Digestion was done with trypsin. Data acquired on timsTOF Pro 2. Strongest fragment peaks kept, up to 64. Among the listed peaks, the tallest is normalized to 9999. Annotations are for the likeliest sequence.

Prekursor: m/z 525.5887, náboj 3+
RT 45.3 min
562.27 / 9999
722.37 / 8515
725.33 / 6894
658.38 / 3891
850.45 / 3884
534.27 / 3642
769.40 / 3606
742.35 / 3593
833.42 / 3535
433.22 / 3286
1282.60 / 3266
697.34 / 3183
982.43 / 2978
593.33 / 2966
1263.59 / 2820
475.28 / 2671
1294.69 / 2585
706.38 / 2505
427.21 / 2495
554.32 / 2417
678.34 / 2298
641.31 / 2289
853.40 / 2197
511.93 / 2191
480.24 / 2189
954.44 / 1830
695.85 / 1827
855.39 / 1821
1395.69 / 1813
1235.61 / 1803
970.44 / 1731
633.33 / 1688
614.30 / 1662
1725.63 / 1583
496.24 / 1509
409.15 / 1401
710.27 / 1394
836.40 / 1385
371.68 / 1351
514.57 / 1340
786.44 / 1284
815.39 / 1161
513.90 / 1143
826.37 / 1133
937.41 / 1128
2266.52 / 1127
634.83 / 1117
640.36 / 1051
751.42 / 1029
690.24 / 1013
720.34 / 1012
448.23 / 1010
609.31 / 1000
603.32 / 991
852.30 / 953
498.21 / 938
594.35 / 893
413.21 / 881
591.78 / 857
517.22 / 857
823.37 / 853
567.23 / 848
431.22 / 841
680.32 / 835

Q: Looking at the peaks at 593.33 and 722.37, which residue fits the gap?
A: Here the gap is 129.04, a match for glutamate (E) with its residue mass of 129.04.

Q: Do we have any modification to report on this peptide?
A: Yes, the peptide carries dioxidation on M1 and oxidation on M9.

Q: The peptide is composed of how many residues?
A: 12 residues.

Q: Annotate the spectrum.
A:
- 562.27: b4
- 722.37: y6
- 725.33: b5
- 658.38: y6-CH4SO
- 850.45: y7
- 833.42: y7-NH3
- 433.22: b3
- 982.43: b7
- 593.33: y5
- 706.38: y11++
- 641.31: y10-NH3++
- 853.40: b6
- 480.24: y4
- 786.44: y7-CH4SO

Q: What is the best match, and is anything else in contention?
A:
1. M[Dioxidation]LREYQELM[Oxidation]SVK, probability 90%

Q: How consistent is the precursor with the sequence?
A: Theoretical m/z 525.5899; mass error -2.4 ppm.